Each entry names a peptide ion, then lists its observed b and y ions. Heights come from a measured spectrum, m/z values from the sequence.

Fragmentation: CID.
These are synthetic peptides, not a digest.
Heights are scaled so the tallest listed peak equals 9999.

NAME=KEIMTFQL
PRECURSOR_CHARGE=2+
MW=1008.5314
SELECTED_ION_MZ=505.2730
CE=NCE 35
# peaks
258.14; 1142 (b(2)),
260.16; 2060 (y(2)),
302.16; 76 (b(5) 2+),
371.23; 2973 (b(3)),
375.70; 721 (b(6) 2+),
407.23; 3969 (y(3)),
439.73; 9311 (b(7) 2+),
603.32; 5566 (b(5)),
639.32; 2068 (y(5)),
750.39; 4870 (b(6)),
752.40; 564 (y(6)),
878.44; 9999 (b(7)),
881.44; 641 (y(7))

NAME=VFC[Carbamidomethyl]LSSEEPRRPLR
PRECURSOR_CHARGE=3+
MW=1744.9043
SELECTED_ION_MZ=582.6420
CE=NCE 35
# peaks
175.12; 62 (y(1)),
193.13; 3 (y(3) 2+),
247.14; 401 (b(2)),
271.18; 27 (y(4) 2+),
288.20; 41 (y(2)),
349.23; 14 (y(5) 2+),
385.26; 155 (y(3)),
397.76; 1478 (y(6) 2+),
407.17; 614 (b(3)),
462.28; 694 (y(7) 2+),
520.26; 195 (b(4)),
526.80; 205 (y(8) 2+),
570.32; 829 (y(9) 2+),
603.28; 24 (b(10) 2+),
607.29; 46 (b(5)),
613.83; 2553 (y(10) 2+),
670.38; 3203 (y(11) 2+),
681.34; 68 (b(11) 2+),
694.32; 49 (b(6)),
697.46; 23 (y(5)),
750.39; 9999 (y(12) 2+),
786.40; 289 (b(13) 2+),
794.51; 136 (y(6)),
823.93; 2153 (y(13) 2+),
923.55; 51 (y(7)),
952.41; 102 (b(8)),
1049.46; 4 (b(9)),
1052.60; 46 (y(8)),
1205.56; 12 (b(10))

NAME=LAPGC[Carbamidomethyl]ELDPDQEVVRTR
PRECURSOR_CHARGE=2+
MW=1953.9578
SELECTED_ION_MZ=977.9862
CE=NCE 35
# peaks
276.17; 6 (y(2)),
339.20; 27 (b(4)),
432.27; 47 (y(3)),
499.23; 59 (b(5)),
531.34; 31 (y(4)),
550.30; 1467 (y(9) 2+),
607.81; 34 (y(10) 2+),
628.28; 156 (b(6)),
630.40; 202 (y(5)),
664.35; 147 (y(11) 2+),
728.87; 47 (y(12) 2+),
741.36; 202 (b(7)),
759.45; 74 (y(6)),
808.89; 28 (y(13) 2+),
837.40; 64 (y(14) 2+),
840.41; 62 (b(15) 2+),
856.39; 2776 (b(8)),
885.93; 993 (y(15) 2+),
887.51; 2834 (y(7)),
890.93; 37 (b(16) 2+),
921.44; 122 (y(16) 2+),
953.44; 41 (b(9)),
1002.53; 16 (y(8)),
1068.47; 930 (b(10)),
1099.59; 9999 (y(9)),
1196.53; 39 (b(11)),
1214.61; 57 (y(10)),
1325.57; 74 (b(12)),
1327.70; 46 (y(11)),
1424.64; 11 (b(13)),
1456.74; 11 (y(12)),
1523.70; 53 (b(14)),
1673.79; 6 (y(14)),
1679.81; 35 (b(15)),
1780.85; 102 (b(16))

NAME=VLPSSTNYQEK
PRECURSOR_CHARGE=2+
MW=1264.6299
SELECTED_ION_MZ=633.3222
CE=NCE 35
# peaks
213.16; 133 (b(2)),
276.16; 34 (y(2)),
310.21; 7 (b(3)),
341.16; 1 (y(5) 2+),
397.24; 17 (b(4)),
404.21; 23 (y(3)),
484.28; 21 (b(5)),
527.25; 9999 (y(9) 2+),
567.28; 45 (y(4)),
583.79; 96 (y(10) 2+),
585.32; 30 (b(6)),
681.32; 58 (y(5)),
699.37; 28 (b(7)),
782.37; 65 (y(6)),
862.43; 31 (b(8)),
869.40; 74 (y(7)),
956.43; 45 (y(8)),
990.49; 46 (b(9)),
1053.48; 837 (y(9)),
1119.53; 34 (b(10)),
1166.57; 2 (y(10))

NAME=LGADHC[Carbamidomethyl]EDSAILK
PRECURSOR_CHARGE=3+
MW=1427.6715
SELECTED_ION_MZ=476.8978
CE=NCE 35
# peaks
147.11; 11 (y(1)),
171.11; 209 (b(2)),
222.66; 4 (y(4) 2+),
242.15; 49 (b(3)),
247.62; 17 (b(5) 2+),
260.20; 44 (y(2)),
266.18; 3 (y(5) 2+),
323.69; 10 (y(6) 2+),
327.64; 15 (b(6) 2+),
357.18; 27 (b(4)),
373.28; 31 (y(3)),
392.16; 80 (b(7) 2+),
444.32; 58 (y(4)),
449.67; 208 (b(8) 2+),
468.23; 298 (y(8) 2+),
493.19; 30 (b(9) 2+),
494.24; 99 (b(5)),
528.71; 75 (b(10) 2+),
531.35; 166 (y(5)),
536.76; 181 (y(9) 2+),
585.25; 55 (b(11) 2+),
594.27; 418 (y(10) 2+),
629.79; 1727 (y(11) 2+),
641.79; 20 (b(12) 2+),
646.38; 145 (y(6)),
654.27; 13 (b(6)),
658.30; 9999 (y(12) 2+),
775.42; 61 (y(7)),
783.31; 12 (b(7)),
898.34; 4 (b(8)),
935.45; 38 (y(8)),
985.37; 4 (b(9)),
1056.41; 53 (b(10)),
1072.51; 1 (y(9)),
1169.49; 33 (b(11))

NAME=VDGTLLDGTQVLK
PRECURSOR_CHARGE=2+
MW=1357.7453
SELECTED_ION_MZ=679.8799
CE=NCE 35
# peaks
215.10; 392 (b(2)),
260.20; 727 (y(2)),
272.12; 271 (b(3)),
323.20; 14 (y(6) 2+),
359.27; 724 (y(3)),
373.17; 509 (b(4)),
437.26; 95 (y(8) 2+),
486.26; 1875 (b(5)),
487.32; 1317 (y(4)),
493.80; 231 (y(9) 2+),
544.32; 138 (y(10) 2+),
572.83; 723 (y(11) 2+),
588.37; 728 (y(5)),
599.34; 2386 (b(6)),
630.35; 506 (y(12) 2+),
645.39; 4809 (y(6)),
714.37; 2032 (b(7)),
760.42; 9823 (y(7)),
771.39; 291 (b(8)),
872.44; 378 (b(9)),
873.50; 9999 (y(8)),
986.59; 3967 (y(9)),
1000.49; 525 (b(10)),
1087.64; 405 (y(10)),
1099.56; 1072 (b(11)),
1144.66; 1010 (y(11)),
1212.65; 1374 (b(12)),
1259.68; 117 (y(12))

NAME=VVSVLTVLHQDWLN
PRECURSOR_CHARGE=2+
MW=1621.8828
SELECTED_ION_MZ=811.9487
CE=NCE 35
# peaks
246.14; 591 (y(2)),
432.22; 845 (y(3)),
498.33; 150 (b(5)),
547.25; 77 (y(4)),
599.38; 259 (b(6)),
669.36; 90 (y(11) 2+),
675.31; 3330 (y(5)),
689.38; 9237 (b(12) 2+),
698.44; 391 (b(7)),
712.88; 306 (y(12) 2+),
745.92; 9999 (b(13) 2+),
762.41; 69 (y(13) 2+),
811.53; 57 (b(8)),
925.45; 1933 (y(7)),
948.59; 426 (b(9)),
1024.52; 641 (y(8)),
1076.65; 216 (b(10)),
1125.57; 1299 (y(9)),
1191.67; 2196 (b(11)),
1238.65; 171 (y(10)),
1377.75; 4397 (b(12)),
1490.84; 499 (b(13))

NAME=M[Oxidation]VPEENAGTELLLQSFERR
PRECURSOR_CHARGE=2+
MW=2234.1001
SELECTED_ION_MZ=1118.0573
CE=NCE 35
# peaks
331.22; 796 (y(2)),
344.16; 59 (b(3)),
460.26; 64 (y(3)),
473.21; 134 (b(4)),
581.34; 253 (y(9) 2+),
607.33; 171 (y(4)),
645.86; 132 (y(10) 2+),
694.36; 439 (y(5)),
696.39; 461 (y(11) 2+),
716.29; 189 (b(6)),
724.90; 538 (y(12) 2+),
760.41; 1556 (y(13) 2+),
787.33; 483 (b(7)),
817.44; 9999 (y(14) 2+),
822.42; 546 (y(6)),
844.35; 311 (b(8)),
881.96; 9960 (y(15) 2+),
935.51; 732 (y(7)),
945.40; 242 (b(9)),
946.48; 333 (y(16) 2+),
1031.00; 455 (b(18) 2+),
1044.54; 2296 (y(18) 2+),
1048.59; 568 (y(8)),
1074.44; 1843 (b(10)),
1161.67; 2237 (y(9)),
1187.52; 391 (b(11)),
1290.72; 305 (y(10)),
1300.61; 352 (b(12)),
1391.76; 63 (y(11)),
1413.69; 285 (b(13)),
1448.79; 556 (y(12)),
1519.82; 151 (y(13)),
1541.75; 259 (b(14)),
1628.78; 65 (b(15)),
1633.87; 102 (y(14)),
1775.85; 63 (b(16)),
1904.89; 816 (b(17)),
1989.00; 122 (y(17))

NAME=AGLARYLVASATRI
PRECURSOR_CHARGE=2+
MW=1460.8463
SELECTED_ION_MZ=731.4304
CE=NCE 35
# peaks
242.15; 489 (b(3)),
288.20; 204 (y(2)),
313.19; 512 (b(4)),
359.22; 82 (y(7) 2+),
373.22; 251 (b(7) 2+),
389.25; 332 (y(3)),
422.76; 193 (b(8) 2+),
458.27; 199 (b(9) 2+),
460.29; 562 (y(4)),
469.29; 1756 (b(5)),
497.29; 121 (y(9) 2+),
537.31; 146 (b(11) 2+),
547.32; 1551 (y(5)),
575.34; 345 (y(10) 2+),
610.86; 673 (y(11) 2+),
618.36; 3984 (y(6)),
632.35; 920 (b(6)),
665.88; 9999 (b(13) 2+),
667.40; 1575 (y(12) 2+),
695.91; 432 (y(13) 2+),
717.43; 3696 (y(7)),
745.44; 1383 (b(7)),
830.51; 3000 (y(8)),
844.50; 3564 (b(8)),
915.54; 3213 (b(9)),
993.57; 5292 (y(9)),
1002.57; 1593 (b(10)),
1073.61; 2256 (b(11)),
1149.67; 49 (y(10)),
1174.66; 1501 (b(12)),
1220.71; 10 (y(11)),
1330.76; 40 (b(13))

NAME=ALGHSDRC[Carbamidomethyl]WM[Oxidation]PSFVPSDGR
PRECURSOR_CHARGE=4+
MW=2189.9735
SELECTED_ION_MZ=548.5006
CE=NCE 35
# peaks
174.09; 13 (y(3) 2+),
175.12; 38 (y(1)),
185.13; 107 (b(2)),
190.11; 15 (b(4) 2+),
232.14; 574 (y(2)),
242.15; 20 (b(3)),
246.46; 51 (b(7) 3+),
266.13; 4853 (y(5) 2+),
315.66; 304 (y(6) 2+),
347.17; 193 (y(3)),
369.19; 54 (b(7) 2+),
379.21; 47 (b(4)),
389.20; 100 (y(7) 2+),
410.84; 89 (b(10) 3+),
432.71; 90 (y(8) 2+),
434.20; 911 (y(4)),
443.19; 130 (b(11) 3+),
449.20; 90 (b(8) 2+),
466.24; 1328 (b(5)),
472.20; 1659 (b(12) 3+),
481.24; 265 (y(9) 2+),
521.23; 1212 (b(13) 3+),
531.25; 8900 (y(5)),
542.24; 867 (b(9) 2+),
554.25; 878 (b(14) 3+),
554.76; 878 (y(10) 2+),
575.92; 28 (y(14) 3+),
586.60; 549 (b(15) 3+),
615.76; 1127 (b(10) 2+),
630.32; 362 (y(6)),
647.80; 111 (y(11) 2+),
653.95; 266 (b(17) 3+),
669.62; 100 (y(17) 3+),
707.32; 208 (y(18) 3+),
707.80; 1610 (b(12) 2+),
727.81; 46 (y(12) 2+),
737.37; 90 (b(7)),
777.39; 396 (y(7)),
781.34; 9999 (b(13) 2+),
830.87; 7602 (b(14) 2+),
863.38; 23 (y(14) 2+),
864.42; 17 (y(8)),
897.40; 20 (b(8)),
906.89; 7 (y(15) 2+),
922.91; 8 (b(16) 2+),
961.47; 13 (y(9)),
1060.48; 15 (y(18) 2+),
1083.48; 12 (b(9)),
1230.51; 53 (b(10)),
1414.60; 8 (b(12))

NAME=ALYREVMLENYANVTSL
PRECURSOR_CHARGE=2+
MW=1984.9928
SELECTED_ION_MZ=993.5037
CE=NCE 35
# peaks
320.18; 412 (y(3)),
348.19; 15 (b(3)),
419.25; 189 (y(4)),
504.29; 263 (b(4)),
533.29; 547 (y(5)),
553.29; 66 (b(9) 2+),
604.33; 545 (y(6)),
610.31; 84 (b(10) 2+),
633.34; 502 (b(5)),
691.84; 646 (b(11) 2+),
727.36; 412 (b(12) 2+),
732.40; 2754 (b(6)),
767.39; 592 (y(7)),
784.38; 1271 (b(13) 2+),
819.91; 777 (y(14) 2+),
833.92; 9999 (b(14) 2+),
863.44; 3635 (b(7)),
881.44; 1753 (y(8)),
884.44; 4687 (b(15) 2+),
901.44; 749 (y(15) 2+),
927.96; 1031 (b(16) 2+),
976.53; 6083 (b(8)),
1010.48; 610 (y(9)),
1105.57; 4458 (b(9)),
1123.56; 1141 (y(10)),
1219.61; 1507 (b(10)),
1254.60; 940 (y(11)),
1353.67; 96 (y(12)),
1382.68; 1987 (b(11)),
1453.71; 1926 (b(12)),
1482.71; 113 (y(13)),
1567.76; 752 (b(13)),
1638.82; 40 (y(14)),
1666.83; 1546 (b(14)),
1767.87; 52 (b(15)),
1801.88; 11 (y(15)),
1854.91; 3 (b(16)),
1914.96; 2 (y(16))

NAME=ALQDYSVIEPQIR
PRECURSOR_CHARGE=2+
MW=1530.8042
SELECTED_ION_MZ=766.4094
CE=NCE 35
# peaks
288.20; 59 (y(2)),
313.19; 160 (b(3)),
378.22; 6 (y(6) 2+),
416.26; 77 (y(3)),
428.21; 258 (b(4)),
471.27; 6 (y(8) 2+),
513.31; 9999 (y(4)),
591.28; 1089 (b(5)),
610.32; 14 (y(10) 2+),
642.36; 6830 (y(5)),
674.35; 1106 (y(11) 2+),
678.31; 817 (b(6)),
730.89; 84 (y(12) 2+),
755.44; 6142 (y(6)),
777.38; 867 (b(7)),
854.51; 1672 (y(7)),
890.46; 3545 (b(8)),
941.54; 2768 (y(8)),
1019.50; 5859 (b(9)),
1104.60; 600 (y(9)),
1116.56; 30 (b(10)),
1219.63; 659 (y(10)),
1244.62; 134 (b(11)),
1347.69; 94 (y(11)),
1357.70; 299 (b(12))

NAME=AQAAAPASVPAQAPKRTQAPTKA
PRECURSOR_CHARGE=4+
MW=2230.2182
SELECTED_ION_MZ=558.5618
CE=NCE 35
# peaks
160.10; 3 (y(3) 2+),
200.10; 2622 (b(2)),
218.15; 19 (y(2)),
244.15; 6 (y(5) 2+),
271.14; 3496 (b(3)),
308.18; 59 (y(6) 2+),
319.20; 11 (y(3)),
334.20; 6 (y(9) 3+),
342.18; 1878 (b(4)),
358.70; 4 (y(7) 2+),
366.55; 80 (y(10) 3+),
390.23; 10 (y(11) 3+),
413.21; 5327 (b(5)),
416.25; 19 (y(4)),
456.60; 83 (y(13) 3+),
487.29; 59 (y(5)),
500.80; 33 (y(9) 2+),
505.95; 76 (b(16) 3+),
510.27; 180 (b(6)),
521.97; 597 (y(15) 3+),
539.63; 210 (b(17) 3+),
581.30; 201 (b(7)),
582.32; 78 (b(18) 3+),
584.84; 90 (y(11) 2+),
615.35; 120 (y(6)),
648.87; 407 (y(12) 2+),
668.34; 362 (b(8)),
672.03; 618 (b(21) 3+),
684.39; 134 (y(13) 2+),
714.73; 299 (b(22) 3+),
732.92; 9999 (y(14) 2+),
758.42; 26 (b(16) 2+),
767.40; 242 (b(9)),
782.45; 1053 (y(15) 2+),
808.95; 10 (b(17) 2+),
825.97; 2734 (y(16) 2+),
861.49; 1222 (y(17) 2+),
864.46; 8 (b(10)),
872.49; 3 (y(8)),
872.98; 3 (b(18) 2+),
908.49; 6 (b(19) 2+),
910.01; 6010 (y(18) 2+),
945.53; 543 (y(19) 2+),
1000.59; 2 (y(9)),
1063.55; 5 (b(12))